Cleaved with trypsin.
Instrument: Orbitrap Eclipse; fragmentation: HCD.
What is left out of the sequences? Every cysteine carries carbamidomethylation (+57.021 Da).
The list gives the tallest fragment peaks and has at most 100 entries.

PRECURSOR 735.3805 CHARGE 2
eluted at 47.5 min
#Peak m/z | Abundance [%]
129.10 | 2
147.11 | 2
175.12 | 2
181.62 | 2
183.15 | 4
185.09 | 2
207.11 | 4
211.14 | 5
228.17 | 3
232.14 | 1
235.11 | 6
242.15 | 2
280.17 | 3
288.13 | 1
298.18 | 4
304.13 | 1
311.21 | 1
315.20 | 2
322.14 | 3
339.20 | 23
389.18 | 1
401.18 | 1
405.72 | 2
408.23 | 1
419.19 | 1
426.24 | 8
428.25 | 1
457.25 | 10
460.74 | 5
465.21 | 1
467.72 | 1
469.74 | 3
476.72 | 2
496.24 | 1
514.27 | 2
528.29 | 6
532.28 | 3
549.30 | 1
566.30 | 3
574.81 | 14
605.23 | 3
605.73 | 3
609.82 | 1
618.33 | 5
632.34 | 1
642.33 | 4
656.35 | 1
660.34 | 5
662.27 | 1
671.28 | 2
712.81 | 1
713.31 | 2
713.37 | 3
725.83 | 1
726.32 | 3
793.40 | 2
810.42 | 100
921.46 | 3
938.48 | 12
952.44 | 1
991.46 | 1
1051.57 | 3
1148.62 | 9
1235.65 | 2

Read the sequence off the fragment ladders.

The neutral mass of the precursor (m/z 735.3805, 2+) is 1468.746 Da.

The y series is read from the C-terminus and starts from water plus a proton (19.018):
y1 175.12: +156.10 = R
y2 232.14: +57.02 = G
y4 457.25: +225.11 = a gap, perhaps P + Q
y5 528.29: +71.04 = A
y6 656.35: +128.06 = Q
y7 713.37: +57.02 = G
y8 810.42: +97.05 = P
y9 938.48: +128.06 = Q
y10 1051.57: +113.09 = L/I
y11 1148.62: +97.05 = P
y12 1235.65: +87.03 = S
Difference between MH+ and the last y ion: 234.10 = a gap, perhaps A + Y, or F + S, or H + P

Here is the b series, read from the N-terminus and starting from a proton (1.007):
b2 235.11: +234.10 = a gap, perhaps A + Y, or F + S, or H + P
b3 322.14: +87.03 = S
b4 419.19: +97.05 = P
b5 532.28: +113.09 = L/I
b6 660.34: +128.06 = Q

Putting the steps together: <gap 234.10>SPLQPGQA<gap 225.11>GR. This is not a full sequence. L is written for L/I.

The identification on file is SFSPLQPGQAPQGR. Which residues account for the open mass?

SF weighs 234.100, for the gap of 234.10.
PQ weighs 225.111, for the gap of 225.11.
Total: 1468.742 Da calculated, 1468.746 Da from the precursor.

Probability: 0.99
Interpreted peaks: 175.12 -> y1 +R; 232.14 -> y2 +G; 457.25 -> y4 +PQ; 528.29 -> y5 +A; 656.35 -> y6 +Q; 713.37 -> y7 +G; 810.42 -> y8 +P; 405.72 -> y8^2; 938.48 -> y9 +Q; 469.74 -> y9^2; 1051.57 -> y10 +L; 1148.62 -> y11 +P; 574.81 -> y11^2; 1235.65 -> y12 +S; 618.33 -> y12^2; 235.11 -> b2 +SF; 322.14 -> b3 +S; 419.19 -> b4 +P; 532.28 -> b5 +L; 660.34 -> b6 +Q; 793.40 -> y8-NH3; 921.46 -> y9-NH3; 566.30 -> y11-NH3^2; 609.82 -> y12-NH3^2; 304.13 -> b3-H2O; 401.18 -> b4-H2O; 514.27 -> b5-H2O; 642.33 -> b6-H2O; 207.11 -> a2; 632.34 -> a6; 183.15 -> PL-CO internal; 185.09 -> SP internal; 211.14 -> PL internal; 242.15 -> LQ internal; 280.17 -> SPL-H2O internal; 298.18 -> SPL internal; 339.20 -> PLQ internal; 426.24 -> SPLQ internal